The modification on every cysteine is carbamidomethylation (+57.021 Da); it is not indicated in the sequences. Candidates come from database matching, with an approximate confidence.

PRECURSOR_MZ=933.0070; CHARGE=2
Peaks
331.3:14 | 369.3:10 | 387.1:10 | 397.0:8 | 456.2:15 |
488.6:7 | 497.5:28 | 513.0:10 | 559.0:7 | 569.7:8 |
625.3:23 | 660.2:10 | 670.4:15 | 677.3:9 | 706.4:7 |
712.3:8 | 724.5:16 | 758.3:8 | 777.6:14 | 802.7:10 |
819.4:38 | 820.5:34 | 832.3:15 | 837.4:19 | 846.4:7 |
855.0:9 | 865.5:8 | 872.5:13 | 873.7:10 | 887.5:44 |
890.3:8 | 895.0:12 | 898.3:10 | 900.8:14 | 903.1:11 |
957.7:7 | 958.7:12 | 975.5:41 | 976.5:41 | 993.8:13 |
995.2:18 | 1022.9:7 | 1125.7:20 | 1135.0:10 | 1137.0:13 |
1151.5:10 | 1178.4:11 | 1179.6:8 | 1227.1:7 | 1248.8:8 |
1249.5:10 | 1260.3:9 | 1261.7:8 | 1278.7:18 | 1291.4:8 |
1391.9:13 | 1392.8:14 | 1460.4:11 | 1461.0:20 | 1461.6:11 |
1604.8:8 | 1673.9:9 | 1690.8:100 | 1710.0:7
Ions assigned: 724.5 y6 | 837.4 y7 +L | 993.8 y8 +R | 497.5 y8 2+ | 670.4 b6 | 872.5 b8 +SD | 1278.7 b11 +RLH | 1391.9 b12 +I | 1690.8 b15 +SPD | 456.2 y4-H2O | 706.4 y6-H2O | 488.6 y8-H2O 2+ | 1261.7 b11-NH3 | 1673.9 b15-NH3 | 369.3 b3-H2O or y3-H2O | 387.1 y3 or b3 | 1392.8 b12 isotope
Interpretation: LLCGLLSDRLHISPDR [very strong]
Molecular formula: C80H137N25O24S
Precursor mass error: +0.3 ppm
Intensity explained: 33%
From protein: Macrophage migration inhibitory factor (Mif, P34884)
Location: 79-94
Precursor neutral mass: 1863.999 Da
Residues whose order the peaks leave open: L1-L6, S7-D8, S13-D15

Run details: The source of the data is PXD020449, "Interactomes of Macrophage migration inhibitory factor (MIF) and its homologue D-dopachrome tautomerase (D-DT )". In terms of species, the sample is from Mus musculus. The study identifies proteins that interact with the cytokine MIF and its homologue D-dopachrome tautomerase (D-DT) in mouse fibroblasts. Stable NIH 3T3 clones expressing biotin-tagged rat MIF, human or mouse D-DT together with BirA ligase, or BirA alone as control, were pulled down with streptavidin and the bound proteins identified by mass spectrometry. Sample conditions: strain: NIH 3T3; material: fibroblast cell lysate; extract: streptavidin pull-down of biotinylated proteins, SDS-PAGE gel slices. Cleaved with trypsin. Expect fragment mass errors of up to 0.5 m/z.